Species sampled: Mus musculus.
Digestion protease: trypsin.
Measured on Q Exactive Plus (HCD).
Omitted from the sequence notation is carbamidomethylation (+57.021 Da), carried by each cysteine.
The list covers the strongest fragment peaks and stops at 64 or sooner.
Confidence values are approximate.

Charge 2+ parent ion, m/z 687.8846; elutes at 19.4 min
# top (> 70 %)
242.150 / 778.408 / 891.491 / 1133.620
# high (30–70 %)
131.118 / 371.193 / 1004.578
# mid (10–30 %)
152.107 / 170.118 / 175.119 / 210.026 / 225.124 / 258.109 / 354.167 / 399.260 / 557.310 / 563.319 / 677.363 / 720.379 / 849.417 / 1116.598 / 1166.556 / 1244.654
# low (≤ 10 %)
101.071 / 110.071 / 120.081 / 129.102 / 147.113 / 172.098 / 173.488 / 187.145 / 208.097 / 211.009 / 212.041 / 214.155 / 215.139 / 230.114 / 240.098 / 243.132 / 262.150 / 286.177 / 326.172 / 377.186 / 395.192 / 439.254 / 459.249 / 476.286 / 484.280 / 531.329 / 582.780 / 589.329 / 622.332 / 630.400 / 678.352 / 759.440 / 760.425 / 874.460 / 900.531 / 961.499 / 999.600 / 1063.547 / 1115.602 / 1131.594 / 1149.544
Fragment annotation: 891.491 = y7 | 1133.620 = y9 | 242.150 = b2 | 778.408 = y6 | 1004.578 = y8 | 371.193 = b3 | 677.363 = y5 | 175.119 = y1 | 225.124 = b2-17 | 563.319 = y4 | 258.109 = int QE | 354.167 = b3-17 | 1244.654 = y10-17 | 1116.598 = y9-17 | 557.310 = b9^2 | 187.145 = int LT-28 | 215.139 = int LT | 240.098 = int QE-18 | 874.460 = y7-17 | 262.150 = y2 | 1115.602 = y9-18 | 476.286 = y3 | 484.280 = b4 | 214.155 = a2 | 622.332 = y10-18^2 | 101.071 = imm(Q) | 243.132 = int EI | 230.114 = int QE-28
Likeliest peptide: LQEILTNSK[+86.0368]SR
Reliability: probable, 90%
Lower-ranked matches: nothing close
Formula: C58H103N17O21
Monoisotopic mass: 1373.7514 Da
Cleavages seen: 9 of 10
Source protein: GRIP1-associated protein 1 (Gripap1, Q8VD04)
Position in protein: 597-607
Measured neutral mass: 1373.755 Da
Residues whose order the peaks leave open: L1-Q2